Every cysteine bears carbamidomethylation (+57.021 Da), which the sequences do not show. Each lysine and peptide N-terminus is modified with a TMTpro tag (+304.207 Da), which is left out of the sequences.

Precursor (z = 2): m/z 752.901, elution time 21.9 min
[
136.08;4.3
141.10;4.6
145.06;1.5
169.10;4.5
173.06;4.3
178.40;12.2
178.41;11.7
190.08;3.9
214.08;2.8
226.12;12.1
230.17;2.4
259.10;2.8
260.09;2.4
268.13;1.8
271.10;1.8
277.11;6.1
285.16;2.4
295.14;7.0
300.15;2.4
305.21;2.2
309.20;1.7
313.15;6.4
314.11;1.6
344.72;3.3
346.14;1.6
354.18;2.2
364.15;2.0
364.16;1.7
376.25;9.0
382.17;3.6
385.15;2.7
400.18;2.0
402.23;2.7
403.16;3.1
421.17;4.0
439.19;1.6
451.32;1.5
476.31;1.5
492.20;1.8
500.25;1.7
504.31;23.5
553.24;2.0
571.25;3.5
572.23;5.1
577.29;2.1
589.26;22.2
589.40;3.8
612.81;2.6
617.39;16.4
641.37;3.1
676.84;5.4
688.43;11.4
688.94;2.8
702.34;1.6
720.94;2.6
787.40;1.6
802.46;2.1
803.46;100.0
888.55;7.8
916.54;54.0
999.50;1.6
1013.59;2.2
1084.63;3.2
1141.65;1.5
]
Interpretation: AQIADLPAGSSGN - 99%
PTMs: only the fixed ones; Monoisotopic mass: 1503.7854 Da; Explained intensity: 78%; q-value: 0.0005; Taxon: Homo sapiens; Neutral mass: 1503.787 Da; Cleavage: one end was not made by the enzyme; Residues whose order the peaks leave open: G12-N13
Annotation: internal PA-CO 141.10; internal GS 145.06; internal PA 169.10; y2-NH3 173.06; y2 190.08; internal PAG 226.12; y3-H2O 259.10; y3-NH3 260.09; y3 277.11; internal IAD 300.15; intact tag 305.21; internal PAGS 313.15; y4-H2O 346.14; y4 364.15; b1 376.25; internal PAGSS 400.18; y5-H2O 403.16; y5 421.17; a2 476.31; y6 492.20; b2 504.31; y7-H2O 571.25; y7-NH3 572.23; y7 589.26; a3 589.40; b3 617.39; b4 688.43; y8 702.34; b5 803.46; a6 888.55; b6 916.54; b7 1013.59; b8 1084.63; b9 1141.65

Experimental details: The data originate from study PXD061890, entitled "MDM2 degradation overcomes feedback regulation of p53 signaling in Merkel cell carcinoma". The sample under study is from Homo sapiens. Proteolytic enzyme: trypsin. Instrument = Orbitrap Fusion Lumos; fragmentation = HCD.